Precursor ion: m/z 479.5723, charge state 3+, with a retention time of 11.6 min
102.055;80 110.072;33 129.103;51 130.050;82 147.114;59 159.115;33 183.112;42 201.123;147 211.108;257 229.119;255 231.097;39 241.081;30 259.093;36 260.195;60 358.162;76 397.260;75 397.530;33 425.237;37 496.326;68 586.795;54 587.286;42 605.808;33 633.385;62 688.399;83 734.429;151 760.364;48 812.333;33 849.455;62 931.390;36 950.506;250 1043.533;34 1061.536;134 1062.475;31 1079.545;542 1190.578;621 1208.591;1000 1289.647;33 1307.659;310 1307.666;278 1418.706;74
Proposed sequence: (ac)-SVEETDTHVHLK 0.99
PTMs: acetylation on the N-terminus
Calculated mass: 1435.6943 Da
Error: +0.5 ppm
Bond coverage: 11 of 11
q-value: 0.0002
Neutral mass: 1435.695 Da
Order not fixed by the main ion series: none
Peak assignments: a1 (102.055); immonium H (110.072); y1-H2O (129.103); b1 (130.050); y1 (147.114); a2 (201.123); b2-H2O (211.108); b2 (229.119); internal ET (231.097); internal EE-H2O (241.081); internal EE (259.093); y2 (260.195); b3 (358.162); y3 (397.260); y7++ (425.237); y4 (496.326); y5 (633.385); y6 (734.429); y7 (849.455); y8 (950.506); y9-H2O (1061.536); y9 (1079.545); y10-H2O (1190.578); y10 (1208.591); y11-H2O (1289.647); y11 (1307.659)

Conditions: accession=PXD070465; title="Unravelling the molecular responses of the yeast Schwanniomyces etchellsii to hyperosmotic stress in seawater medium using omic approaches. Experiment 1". Sample conditions: organism: Schwanniomyces etchellsii; strain: CECT 11406; material: yeast cells. Peptides were generated by digestion with trypsin. MS/MS acquired on TripleTOF 6600+.